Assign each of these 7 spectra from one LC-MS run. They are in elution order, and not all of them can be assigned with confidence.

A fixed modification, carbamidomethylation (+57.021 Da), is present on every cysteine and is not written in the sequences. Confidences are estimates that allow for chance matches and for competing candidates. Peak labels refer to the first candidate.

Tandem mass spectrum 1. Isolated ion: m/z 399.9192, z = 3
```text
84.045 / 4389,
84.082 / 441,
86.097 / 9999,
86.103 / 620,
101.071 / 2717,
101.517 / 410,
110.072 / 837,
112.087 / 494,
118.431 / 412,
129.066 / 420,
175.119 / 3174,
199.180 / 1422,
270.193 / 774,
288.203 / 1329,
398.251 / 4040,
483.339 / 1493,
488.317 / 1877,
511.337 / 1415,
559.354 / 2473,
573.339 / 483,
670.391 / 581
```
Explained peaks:
y1	175.119
y2	288.203
y4	488.317
y5	559.354
b2	270.193
b3	398.251
b4	511.337
y6-17	670.391
a4	483.339
immonium Q-17	84.045
immonium L/I	86.097
immonium Q	101.071
immonium R-17	112.087
Rank 1: RLQLQASLIR (99%)
Calculated monoisotopic mass: 1196.7353 Da; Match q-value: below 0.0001; Observed mass: 1196.736 Da

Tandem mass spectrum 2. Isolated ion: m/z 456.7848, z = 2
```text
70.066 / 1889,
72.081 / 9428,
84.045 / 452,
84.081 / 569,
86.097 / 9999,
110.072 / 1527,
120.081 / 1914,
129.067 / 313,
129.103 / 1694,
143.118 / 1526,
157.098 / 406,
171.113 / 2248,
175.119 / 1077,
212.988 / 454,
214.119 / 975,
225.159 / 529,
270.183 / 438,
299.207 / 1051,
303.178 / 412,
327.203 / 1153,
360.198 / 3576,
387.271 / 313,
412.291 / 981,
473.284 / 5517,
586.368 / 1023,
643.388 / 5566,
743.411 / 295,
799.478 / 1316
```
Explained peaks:
y1	175.119
y3	303.178
y4	360.198
y5	473.284
y6	586.368
y7	643.388
y9	799.478
b2	171.113
b3	270.183
b4	327.203
a2	143.118
a4	299.207
GA internal	129.067
GV-28 internal	129.103
GV internal	157.098
GVG internal	214.119
immonium V	72.081
immonium L/I	86.097
Rank 1: LGVGIIGAGR (99%)
Calculated monoisotopic mass: 911.5553 Da; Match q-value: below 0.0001; Observed mass: 911.555 Da

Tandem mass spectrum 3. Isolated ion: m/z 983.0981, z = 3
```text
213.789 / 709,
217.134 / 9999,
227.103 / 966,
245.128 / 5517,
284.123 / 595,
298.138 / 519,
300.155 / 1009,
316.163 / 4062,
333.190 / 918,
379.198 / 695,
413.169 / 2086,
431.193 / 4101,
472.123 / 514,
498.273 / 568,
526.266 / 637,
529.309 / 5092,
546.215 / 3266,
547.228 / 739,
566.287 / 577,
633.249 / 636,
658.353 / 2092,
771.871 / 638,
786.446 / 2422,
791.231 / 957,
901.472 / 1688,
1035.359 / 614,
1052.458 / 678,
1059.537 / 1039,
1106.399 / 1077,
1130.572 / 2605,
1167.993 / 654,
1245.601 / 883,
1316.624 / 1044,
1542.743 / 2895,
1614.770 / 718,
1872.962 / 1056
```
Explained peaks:
y3	333.190
y5	529.309
y6	658.353
y7	786.446
y8	901.472
y10	1059.537
y11	1130.572
y12	1245.601
y13	1316.624
y15	1542.743
y15^2	771.871
b3	300.155
y3-17	316.163
b4-18	379.198
b5-18	526.266
PF-28 internal	217.134
PE internal	227.103
PF internal	245.128
DAP internal	284.123
APE internal	298.138
DAPE internal	413.169
PFAD internal	431.193
PFADD internal	546.215
PFADDS internal	633.249
Rank 1: EGLPFADDSGDDDAPEADASADKEPVSAR (90%)
Calculated monoisotopic mass: 2946.2639 Da; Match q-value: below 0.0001; Observed mass: 2946.272 Da

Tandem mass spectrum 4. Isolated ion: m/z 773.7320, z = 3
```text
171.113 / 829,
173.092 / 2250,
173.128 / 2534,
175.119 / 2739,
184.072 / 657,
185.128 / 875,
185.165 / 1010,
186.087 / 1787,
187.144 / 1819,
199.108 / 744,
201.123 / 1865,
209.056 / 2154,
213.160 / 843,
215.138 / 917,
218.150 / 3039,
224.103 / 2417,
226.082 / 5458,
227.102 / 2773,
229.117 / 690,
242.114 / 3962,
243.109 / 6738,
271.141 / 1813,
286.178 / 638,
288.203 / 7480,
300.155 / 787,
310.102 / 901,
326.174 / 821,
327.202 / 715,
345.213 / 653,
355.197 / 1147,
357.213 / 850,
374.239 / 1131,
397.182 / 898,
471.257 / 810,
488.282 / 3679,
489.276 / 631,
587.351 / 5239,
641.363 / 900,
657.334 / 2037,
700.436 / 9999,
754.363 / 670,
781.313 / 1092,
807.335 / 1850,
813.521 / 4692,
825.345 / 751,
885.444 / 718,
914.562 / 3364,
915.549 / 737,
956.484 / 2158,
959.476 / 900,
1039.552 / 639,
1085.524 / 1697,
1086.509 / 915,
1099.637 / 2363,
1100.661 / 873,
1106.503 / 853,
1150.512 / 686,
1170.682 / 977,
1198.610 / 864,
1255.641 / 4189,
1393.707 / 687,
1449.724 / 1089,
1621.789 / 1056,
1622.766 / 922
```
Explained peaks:
y1	175.119
y5	657.334
y7	885.444
y8	956.484
y9	1085.524
y10	1198.610
y11	1255.641
y13	1449.724
y15	1621.789
b2	243.109
b2-17	226.082
b4-18	397.182
TAL internal	286.178
GLE internal	300.155
TALA internal	357.213
Rank 1: NQTALAVTAGHGLEALDTYFAR (90%)
Calculated monoisotopic mass: 2318.1655 Da; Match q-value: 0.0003; Observed mass: 2318.174 Da

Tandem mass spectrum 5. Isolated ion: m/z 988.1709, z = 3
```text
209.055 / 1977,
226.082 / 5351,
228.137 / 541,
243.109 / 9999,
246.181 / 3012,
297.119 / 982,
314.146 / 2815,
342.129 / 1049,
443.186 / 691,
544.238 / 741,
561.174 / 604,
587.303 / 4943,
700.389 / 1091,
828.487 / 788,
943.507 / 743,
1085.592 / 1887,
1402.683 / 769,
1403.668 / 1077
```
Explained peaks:
y2	246.181
y5	587.303
y6	700.389
y7	828.487
y8	943.507
y12	1402.683
b2	243.109
b3	314.146
b4	443.186
b5	544.238
b2-17	226.082
b3-17	297.119
PED internal	342.129
Rank 1: NQAETLAYSIDKLITENDDKLPEDVK (90%)
Calculated monoisotopic mass: 2961.4819 Da; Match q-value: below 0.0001; Observed mass: 2961.491 Da

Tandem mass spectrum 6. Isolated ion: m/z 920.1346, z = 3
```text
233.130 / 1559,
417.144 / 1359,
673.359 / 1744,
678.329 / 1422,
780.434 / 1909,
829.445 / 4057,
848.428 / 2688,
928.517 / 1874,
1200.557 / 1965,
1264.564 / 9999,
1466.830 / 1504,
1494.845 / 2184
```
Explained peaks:
y5	678.329
y7	848.428
y11	1264.564
b7	780.434
b13	1494.845
a13	1466.830
PGM[+15.9949]D internal	417.144
Rank 1: AQRPDLVLLDLM[+15.9949]LPGM[+15.9949]DGIEICTR (60%); something unlisted (40%)
Observed mass: 2757.382 Da

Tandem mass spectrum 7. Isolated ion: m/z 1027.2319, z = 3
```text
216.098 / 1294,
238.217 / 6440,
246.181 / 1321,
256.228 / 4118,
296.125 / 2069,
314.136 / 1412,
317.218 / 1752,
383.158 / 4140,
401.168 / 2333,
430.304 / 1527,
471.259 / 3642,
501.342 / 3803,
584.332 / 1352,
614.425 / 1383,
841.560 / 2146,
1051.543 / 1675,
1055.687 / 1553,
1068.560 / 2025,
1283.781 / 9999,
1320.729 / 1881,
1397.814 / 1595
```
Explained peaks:
y2	246.181
y3	317.218
y4	430.304
y5	501.342
y6	614.425
y8	841.560
y10	1055.687
y12	1283.781
y13	1397.814
b5	471.259
b6	584.332
b10	1068.560
b10-17	1051.543
NT internal	216.098
EPS-18 internal	296.125
EPS internal	314.136
PSES internal	401.168
Rank 1: LANTAIQNLEPSESLTNPMTLVQIALAVK (90%)
Calculated monoisotopic mass: 3078.6635 Da; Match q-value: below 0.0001; Observed mass: 3078.674 Da

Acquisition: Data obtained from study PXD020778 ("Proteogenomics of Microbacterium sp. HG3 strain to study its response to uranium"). Organism: Microbacterium sp. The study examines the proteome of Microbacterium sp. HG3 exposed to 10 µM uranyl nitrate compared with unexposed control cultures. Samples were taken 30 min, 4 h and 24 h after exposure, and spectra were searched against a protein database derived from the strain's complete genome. Experimental condition: strain: HG3. The proteins underwent trypsin digestion. Source instrument: Q Exactive HF.